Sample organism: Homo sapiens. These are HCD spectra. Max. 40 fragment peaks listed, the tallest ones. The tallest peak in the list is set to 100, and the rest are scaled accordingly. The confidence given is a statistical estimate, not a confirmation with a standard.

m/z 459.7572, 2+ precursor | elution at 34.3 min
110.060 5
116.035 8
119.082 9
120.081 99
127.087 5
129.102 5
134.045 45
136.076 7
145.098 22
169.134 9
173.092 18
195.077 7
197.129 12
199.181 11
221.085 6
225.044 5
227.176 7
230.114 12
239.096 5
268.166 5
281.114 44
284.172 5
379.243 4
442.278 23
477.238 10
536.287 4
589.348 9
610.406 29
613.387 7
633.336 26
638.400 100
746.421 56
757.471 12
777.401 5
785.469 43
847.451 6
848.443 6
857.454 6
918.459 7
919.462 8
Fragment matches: 134.045 (y1 +D) | 281.114 (y2 +F) | 477.238 (y4 +PV) | 633.336 (y5 +R) | 746.421 (y6 +I) | 173.092 (b2 +AT) | 442.278 (b4 +IR) | 638.400 (b6 +PV) | 785.469 (b7 +F) | 116.035 (y1-H2O) | 268.166 (b3-H2O) | 145.098 (a2) | 610.406 (a6) | 757.471 (a7) | 169.134 (int(PV-CO)) | 197.129 (int(PV)) | 120.081 (immonium F)
ID: ATIRPVFD
Probability correct: 99%
Not ruled out: none found
Modifications: none; Share of listed intensity explained: 79%; Cleavages seen: 5 of 7; From protein: Filamin-C (FLNC, Q14315); Position in protein: 1147-1154; Neutral mass: 917.500 Da; Order not shown by the fragments: A1-T2, P5-V6